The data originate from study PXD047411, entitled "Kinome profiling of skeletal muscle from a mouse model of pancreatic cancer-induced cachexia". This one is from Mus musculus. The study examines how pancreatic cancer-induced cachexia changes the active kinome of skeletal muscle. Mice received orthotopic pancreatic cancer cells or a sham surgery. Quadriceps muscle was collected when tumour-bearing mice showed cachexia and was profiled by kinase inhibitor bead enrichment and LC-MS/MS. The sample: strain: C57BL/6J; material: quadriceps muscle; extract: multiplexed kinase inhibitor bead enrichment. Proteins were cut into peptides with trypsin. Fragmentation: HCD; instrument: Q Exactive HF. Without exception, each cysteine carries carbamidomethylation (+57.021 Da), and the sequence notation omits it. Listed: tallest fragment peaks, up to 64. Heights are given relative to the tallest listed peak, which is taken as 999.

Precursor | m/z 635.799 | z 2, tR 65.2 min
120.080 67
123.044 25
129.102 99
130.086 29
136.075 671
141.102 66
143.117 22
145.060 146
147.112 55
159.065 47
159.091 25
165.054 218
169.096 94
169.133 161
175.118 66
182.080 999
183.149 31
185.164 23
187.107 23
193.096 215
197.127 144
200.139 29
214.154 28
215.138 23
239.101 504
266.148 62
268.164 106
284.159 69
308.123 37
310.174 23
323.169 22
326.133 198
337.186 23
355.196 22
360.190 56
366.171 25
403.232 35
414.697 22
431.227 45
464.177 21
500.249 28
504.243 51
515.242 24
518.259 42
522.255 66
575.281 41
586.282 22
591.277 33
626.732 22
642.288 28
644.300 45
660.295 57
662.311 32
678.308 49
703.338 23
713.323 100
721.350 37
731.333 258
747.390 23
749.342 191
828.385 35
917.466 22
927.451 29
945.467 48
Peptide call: APVYSGSSPVSGY
Confidence in the match: 99%
Mods: none | Elemental formula: C57H83N13O20 | Calculated monoisotopic mass: 1269.5877 Da | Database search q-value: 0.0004 | Taxon: Mus musculus | Stretches of unproven order: A1-P2, P9-V10
Peak identities: y1 at 182.080, y2 at 239.101, y3 at 326.133, y5 at 522.255, b2 at 169.096, b3 at 268.164, b4 at 431.227, b5 at 518.259, b6 at 575.281, b7 at 662.311, b8 at 749.342, b10 at 945.467, y3-H2O at 308.123, y5-H2O at 504.243, y6-H2O at 591.277, y7-H2O at 678.308, b5-H2O at 500.249, b7-H2O at 644.300, b8-H2O at 731.333, b9-H2O at 828.385, b10-H2O at 927.451, a2 at 141.102, a4 at 403.232, a8 at 721.350, a10 at 917.466, internal-SG at 145.060, internal-PV-CO at 169.133, internal-VS at 187.107, internal-PV at 197.127, internal-SPV-H2O at 266.148, internal-SPV at 284.159, internal-PVY at 360.190, imm(Y) at 136.075